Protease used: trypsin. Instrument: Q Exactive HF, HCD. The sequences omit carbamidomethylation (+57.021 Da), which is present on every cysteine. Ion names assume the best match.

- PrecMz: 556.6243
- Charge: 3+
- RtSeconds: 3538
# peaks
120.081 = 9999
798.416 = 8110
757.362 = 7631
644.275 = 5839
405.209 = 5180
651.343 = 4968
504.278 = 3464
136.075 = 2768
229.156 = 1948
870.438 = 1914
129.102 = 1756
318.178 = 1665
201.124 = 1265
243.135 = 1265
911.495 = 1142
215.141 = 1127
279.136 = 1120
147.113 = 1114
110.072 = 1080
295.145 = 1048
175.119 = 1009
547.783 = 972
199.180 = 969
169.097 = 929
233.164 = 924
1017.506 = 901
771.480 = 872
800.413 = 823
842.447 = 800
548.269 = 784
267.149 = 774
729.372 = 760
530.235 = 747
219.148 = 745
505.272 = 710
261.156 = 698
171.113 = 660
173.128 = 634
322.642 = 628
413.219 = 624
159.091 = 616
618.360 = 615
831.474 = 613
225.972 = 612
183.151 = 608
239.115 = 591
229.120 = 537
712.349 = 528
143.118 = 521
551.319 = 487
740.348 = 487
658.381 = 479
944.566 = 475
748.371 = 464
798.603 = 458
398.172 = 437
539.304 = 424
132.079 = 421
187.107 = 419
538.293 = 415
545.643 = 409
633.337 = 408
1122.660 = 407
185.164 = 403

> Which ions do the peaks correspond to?
110.072 imm(H), 120.081 imm(F), 129.102 y1-H2O, 136.075 imm(Y), 147.113 y1, 187.107 y2-NH3, 239.115 b2, 261.156 y3, 267.149 int(FF-CO), 295.145 int(FF), 318.178 y4, 322.642 b6²⁺, 405.209 y5, 504.278 y6, 530.235 b5, 633.337 y7-H2O, 644.275 b6, 651.343 y7, 729.372 a7, 740.348 b7-NH3, 757.362 b7, 798.416 y8, 842.447 a8, 870.438 b8, 911.495 y9, 1017.506 b9

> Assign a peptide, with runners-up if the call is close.
THAGYNLLFFVSGGGK, 99%

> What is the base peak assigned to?
That peak, m/z 120.081, is imm(F): the immonium ion of phenylalanine.